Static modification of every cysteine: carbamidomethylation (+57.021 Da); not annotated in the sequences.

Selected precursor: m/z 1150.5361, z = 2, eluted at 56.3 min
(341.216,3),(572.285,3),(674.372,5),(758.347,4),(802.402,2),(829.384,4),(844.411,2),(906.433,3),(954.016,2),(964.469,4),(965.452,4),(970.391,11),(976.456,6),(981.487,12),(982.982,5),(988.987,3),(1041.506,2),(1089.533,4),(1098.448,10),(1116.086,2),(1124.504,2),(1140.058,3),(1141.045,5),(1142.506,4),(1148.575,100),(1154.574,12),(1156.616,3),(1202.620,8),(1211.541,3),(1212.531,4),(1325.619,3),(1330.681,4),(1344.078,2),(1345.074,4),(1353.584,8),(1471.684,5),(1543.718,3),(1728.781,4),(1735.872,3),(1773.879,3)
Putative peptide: LGQAAMGEAFLLQGGDCAESFK [90%]
Mods: only the fixed ones
Chemical formula: C99H154N26O33S2
Calculated monoisotopic mass: 2299.0613 Da
Bond coverage: 7 of 21
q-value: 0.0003
Fragment assignments:
- 572.29: b6+
- 758.35: b8+
- 829.38: b9+
- 970.39: y9+
- 976.46: b10+
- 1089.53: b11+
- 1098.45: y10+
- 1202.62: b12+
- 1211.54: y11+
- 1330.68: b13+
- 1471.68: y13+
- 1728.78: y16+

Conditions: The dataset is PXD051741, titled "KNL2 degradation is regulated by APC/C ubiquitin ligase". The specimen is from Arabidopsis thaliana. Recorded for this sample: extract: IgG bead affinity purification, in-gel tryptic digest. Protease for the digest: trypsin. Mass spectrometer: maXis.